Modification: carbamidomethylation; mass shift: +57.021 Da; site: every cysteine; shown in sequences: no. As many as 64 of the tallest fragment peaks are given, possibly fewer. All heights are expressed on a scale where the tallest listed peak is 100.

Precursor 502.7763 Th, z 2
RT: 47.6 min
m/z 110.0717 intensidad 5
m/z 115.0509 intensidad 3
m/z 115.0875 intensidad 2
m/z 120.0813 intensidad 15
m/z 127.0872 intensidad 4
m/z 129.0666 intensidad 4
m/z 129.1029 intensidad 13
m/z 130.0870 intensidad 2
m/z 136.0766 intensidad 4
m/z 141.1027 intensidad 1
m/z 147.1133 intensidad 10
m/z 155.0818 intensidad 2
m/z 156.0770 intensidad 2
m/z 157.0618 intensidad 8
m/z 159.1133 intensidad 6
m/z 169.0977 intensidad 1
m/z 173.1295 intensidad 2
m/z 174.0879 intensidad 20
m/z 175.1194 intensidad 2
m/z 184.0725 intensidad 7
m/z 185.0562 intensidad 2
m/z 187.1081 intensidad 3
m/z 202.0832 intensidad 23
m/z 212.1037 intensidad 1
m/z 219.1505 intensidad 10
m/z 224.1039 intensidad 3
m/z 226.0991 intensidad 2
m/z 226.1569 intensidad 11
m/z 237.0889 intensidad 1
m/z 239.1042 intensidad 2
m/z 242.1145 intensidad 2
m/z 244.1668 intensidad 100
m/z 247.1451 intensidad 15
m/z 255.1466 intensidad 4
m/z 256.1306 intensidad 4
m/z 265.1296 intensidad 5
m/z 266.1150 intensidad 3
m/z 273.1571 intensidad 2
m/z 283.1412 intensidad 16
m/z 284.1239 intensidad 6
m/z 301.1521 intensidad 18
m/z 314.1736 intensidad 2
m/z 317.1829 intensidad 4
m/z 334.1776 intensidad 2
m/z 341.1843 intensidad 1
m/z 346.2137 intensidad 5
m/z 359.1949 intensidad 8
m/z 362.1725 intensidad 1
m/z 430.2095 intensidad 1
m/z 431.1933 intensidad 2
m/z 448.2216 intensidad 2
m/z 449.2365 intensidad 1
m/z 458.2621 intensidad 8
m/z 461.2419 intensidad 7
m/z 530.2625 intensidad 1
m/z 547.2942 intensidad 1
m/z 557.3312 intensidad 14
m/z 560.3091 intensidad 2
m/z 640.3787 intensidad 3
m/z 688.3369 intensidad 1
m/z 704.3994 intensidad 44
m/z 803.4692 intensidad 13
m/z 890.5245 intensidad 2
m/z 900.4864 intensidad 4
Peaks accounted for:
147.1133  y1 +K
244.1668  y2 +P
359.1949  y3 +D
458.2621  y4 +V
557.3312  y5 +V
704.3994  y6 +F
803.4692  y7 +V
202.0832  b2 +NS
301.1521  b3 +V
448.2216  b4 +F
547.2942  b5 +V
129.1029  y1-H2O
130.0870  y1-NH3
226.1569  y2-H2O
341.1843  y3-H2O
184.0725  b2-H2O
185.0562  b2-NH3
283.1412  b3-H2O
284.1239  b3-NH3
430.2095  b4-H2O
431.1933  b4-NH3
530.2625  b5-NH3
174.0879  a2
273.1571  a3
159.1133  int SV-CO
169.0977  int SV-H2O
187.1081  int SV
219.1505  int VF-CO
247.1451  int VF
314.1736  int VVD
334.1776  int SVF
346.2137  int VFV
461.2419  int FVVD
120.0813  imm(F)
Potential peptides:
1) NSVFVVDPK: 99%
Molecular formula: C46H73N11O14
Theoretical neutral mass: 1003.5338 Da
Mass error: +4.2 ppm
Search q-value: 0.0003
Neutral mass: 1003.538 Da
Stretches of unproven order: N1-S2

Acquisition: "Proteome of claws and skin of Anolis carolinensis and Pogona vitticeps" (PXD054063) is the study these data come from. Species in the dataset: Anolis carolinensis and Pogona vitticeps. Recorded for this sample: material: back skin. Proteolysis was carried out with trypsin. Fragmentation: HCD; instrument: Orbitrap Exploris 480.